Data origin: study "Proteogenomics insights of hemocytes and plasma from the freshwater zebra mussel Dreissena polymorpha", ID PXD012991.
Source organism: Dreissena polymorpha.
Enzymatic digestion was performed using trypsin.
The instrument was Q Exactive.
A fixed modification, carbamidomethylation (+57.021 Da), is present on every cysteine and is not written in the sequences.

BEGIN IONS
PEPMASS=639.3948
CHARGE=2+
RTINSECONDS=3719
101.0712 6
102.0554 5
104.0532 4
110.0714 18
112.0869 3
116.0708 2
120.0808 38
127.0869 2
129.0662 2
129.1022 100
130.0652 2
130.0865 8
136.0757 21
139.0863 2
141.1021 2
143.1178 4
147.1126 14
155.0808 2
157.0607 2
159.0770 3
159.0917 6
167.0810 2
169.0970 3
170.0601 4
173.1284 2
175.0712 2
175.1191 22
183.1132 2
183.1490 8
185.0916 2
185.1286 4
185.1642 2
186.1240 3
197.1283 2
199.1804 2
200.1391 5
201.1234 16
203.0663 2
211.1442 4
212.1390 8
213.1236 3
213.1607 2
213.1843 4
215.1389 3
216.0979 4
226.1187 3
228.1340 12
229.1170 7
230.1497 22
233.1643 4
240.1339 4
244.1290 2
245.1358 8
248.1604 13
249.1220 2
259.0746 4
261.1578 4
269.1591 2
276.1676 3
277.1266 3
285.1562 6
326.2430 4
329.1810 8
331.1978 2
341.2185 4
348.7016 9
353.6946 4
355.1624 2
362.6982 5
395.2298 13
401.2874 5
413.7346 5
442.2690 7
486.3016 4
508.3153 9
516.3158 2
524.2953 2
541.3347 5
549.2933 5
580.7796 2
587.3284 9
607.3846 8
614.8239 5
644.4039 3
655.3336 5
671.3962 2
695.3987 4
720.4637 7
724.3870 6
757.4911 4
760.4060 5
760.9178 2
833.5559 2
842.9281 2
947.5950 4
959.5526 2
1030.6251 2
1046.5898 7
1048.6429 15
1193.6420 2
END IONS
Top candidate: TKTNLLVIFTK [0.99]
Modified residues: none
Theoretical neutral mass: 1276.7755 Da
Error: -0.3 ppm
Observed mass: 1276.775 Da
Residues whose order the peaks leave open: T1-K2
Fragment matches: y1 (147.1126), y2 (248.1604), y3 (395.2298), y4 (508.3153), y5 (607.3846), y6 (720.4637), y7 (833.5559), y8 (947.5950), y9 (1048.6429), b2 (230.1497), b3 (331.1978), b9 (1030.6251), y1-H2O (129.1022), y1-NH3 (130.0865), y9-NH3^2 (516.3158), b2-H2O (212.1390), b2-NH3 (213.1236), internal LLV (326.2430), internal TNL (329.1810), internal NLL (341.2185), internal TNLL (442.2690), imm F (120.0808)
Probably co-isolated: VRFPSHFSSDLKDLLR, charge 3, m/z 639.68; its peaks: y1 (175.1191), y3 (401.2874), b5 (587.3284), b6 (724.3870), y6 (757.4911), y8 (959.5526), y9 (1046.5898)